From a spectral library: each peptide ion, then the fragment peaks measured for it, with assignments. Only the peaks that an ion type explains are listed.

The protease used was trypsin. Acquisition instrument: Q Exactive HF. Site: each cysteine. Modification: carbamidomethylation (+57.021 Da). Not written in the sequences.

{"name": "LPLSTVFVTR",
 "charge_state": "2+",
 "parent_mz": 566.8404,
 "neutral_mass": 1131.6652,
 "mzs": [175.118, 183.148, 201.122, 211.143, 298.174, 510.296, 522.299, 621.368, 722.418, 809.448, 922.531, 1019.588],
 "intensities": [256, 593, 110, 526, 32, 439, 188, 108, 190, 999, 576, 119],
 "ion": ["y1", "a2", "internal LS", "b2", "internal PLS", "y9^2", "y4", "y5", "y6", "y7", "y8", "y9"]}
P(correct): 0.99